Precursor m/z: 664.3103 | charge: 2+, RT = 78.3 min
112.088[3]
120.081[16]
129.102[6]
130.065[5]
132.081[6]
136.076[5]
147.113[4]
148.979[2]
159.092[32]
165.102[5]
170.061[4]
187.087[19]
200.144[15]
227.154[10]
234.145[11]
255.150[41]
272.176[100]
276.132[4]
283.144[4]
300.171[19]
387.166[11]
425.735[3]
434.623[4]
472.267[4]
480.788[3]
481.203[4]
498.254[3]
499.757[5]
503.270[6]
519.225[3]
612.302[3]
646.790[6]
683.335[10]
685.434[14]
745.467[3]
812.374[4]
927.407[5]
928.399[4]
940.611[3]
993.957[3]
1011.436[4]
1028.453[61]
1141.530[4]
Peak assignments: y1 +K = 147.113, y2 +S = 234.145, y4 +TY = 498.254, y5 +N = 612.302, y6 +A = 683.335, y7 +E = 812.374, y8 +D = 927.407, y9 +T = 1028.453, y10 +I = 1141.530, b2 +WI = 300.171, y1-18 = 129.102, y9-17 = 1011.436, a2 = 272.176, imm(Y) = 136.076, imm(W) = 159.092
Putative peptide: WITDEANTYSK - 0.99
Molecular formula: C59H86N14O21; Precursor error: -2.4 ppm; Backbone bonds with an ion: 9 of 10; Observed mass: 1326.606 Da; Cleavage: one end was not made by the enzyme

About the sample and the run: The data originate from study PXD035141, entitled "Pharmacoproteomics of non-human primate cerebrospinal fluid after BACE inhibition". Sampled organism(s): Macaca mulatta. For digestion, trypsin was used. Measured on Q Exactive (HCD).